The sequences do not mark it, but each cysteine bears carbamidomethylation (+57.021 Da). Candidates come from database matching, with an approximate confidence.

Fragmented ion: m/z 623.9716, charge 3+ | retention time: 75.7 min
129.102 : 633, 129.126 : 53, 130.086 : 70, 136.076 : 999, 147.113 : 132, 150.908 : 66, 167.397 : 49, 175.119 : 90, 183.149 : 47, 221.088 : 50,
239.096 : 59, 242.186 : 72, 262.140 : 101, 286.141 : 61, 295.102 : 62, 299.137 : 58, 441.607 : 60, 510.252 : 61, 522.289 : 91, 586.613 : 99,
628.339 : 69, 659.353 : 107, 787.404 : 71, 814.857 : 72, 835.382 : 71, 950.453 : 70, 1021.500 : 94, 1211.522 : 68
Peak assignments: {"y1": 147.113, "y2": 262.140, "y4": 522.289, "y5": 659.353, "y6": 787.404, "y8": 1021.500, "y13++": 814.857, "b2": 242.186, "y1-H2O": 129.102, "y1-NH3": 130.086, "immonium Y": 136.076}
Call: LKEEGYEAYQHLFDK (confidence 99%)
Modifications: none
Chemical formula: C86H124N20O27
Calculated monoisotopic mass: 1868.8945 Da
Precursor error: -0.8 ppm
Bond coverage: 7 of 14
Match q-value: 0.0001
Taxon: Bacillus atrophaeus
Measured neutral mass: 1868.893 Da

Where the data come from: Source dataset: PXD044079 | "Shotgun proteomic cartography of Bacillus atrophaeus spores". This sample is of Bacillus atrophaeus ATCC 9372 origin. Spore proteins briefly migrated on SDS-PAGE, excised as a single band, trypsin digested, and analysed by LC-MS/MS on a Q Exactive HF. Sample conditions: strain: ATCC 9372; material: spores; extract: SDS-PAGE single band, trypsin digest. The protein sample was treated with trypsin for digestion. Instrument used: Q Exactive HF.